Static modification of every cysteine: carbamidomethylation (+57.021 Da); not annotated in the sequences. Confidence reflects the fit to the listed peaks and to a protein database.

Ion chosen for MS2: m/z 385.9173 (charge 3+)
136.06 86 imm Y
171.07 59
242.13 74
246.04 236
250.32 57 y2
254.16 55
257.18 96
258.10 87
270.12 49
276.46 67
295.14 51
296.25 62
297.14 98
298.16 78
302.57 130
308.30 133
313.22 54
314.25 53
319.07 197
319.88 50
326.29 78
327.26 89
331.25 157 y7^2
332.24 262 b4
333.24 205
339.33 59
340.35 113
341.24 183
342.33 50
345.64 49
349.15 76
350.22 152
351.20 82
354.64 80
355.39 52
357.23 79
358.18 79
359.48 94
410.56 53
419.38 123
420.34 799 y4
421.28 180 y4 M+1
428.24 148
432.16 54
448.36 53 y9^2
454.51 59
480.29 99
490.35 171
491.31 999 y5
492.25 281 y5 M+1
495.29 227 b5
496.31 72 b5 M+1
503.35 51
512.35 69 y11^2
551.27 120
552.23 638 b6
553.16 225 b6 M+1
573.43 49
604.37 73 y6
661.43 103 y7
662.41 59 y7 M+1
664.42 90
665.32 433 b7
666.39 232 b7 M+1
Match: K[+4.0251]GAAYGLAGLVK[+4.0251] (confidence 99%)
Precursor error: +3.3 ppm
Backbone bonds with an ion: 8 of 11
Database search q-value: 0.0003
From protein: Stalled ribosome sensor GCN1 (GCN1, Q92616)
Location: 1395-1406
Protein's organism: Homo sapiens

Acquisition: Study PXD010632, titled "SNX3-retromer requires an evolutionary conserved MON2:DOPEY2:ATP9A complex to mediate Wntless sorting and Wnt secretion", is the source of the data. In terms of species, the sample is from Homo sapiens. Recorded for this sample: strain: RPE-1; material: cell lysate; extract: GFP nanotrap immunoprecipitation; silac channels: GFP (light), GFP-SNX3 (medium), GFP-SNX12 (heavy). The digest was prepared with trypsin. Instrument = LTQ Orbitrap Velos; fragmentation = CID. Fragments were measured at unit resolution, so match them within 0.5 m/z.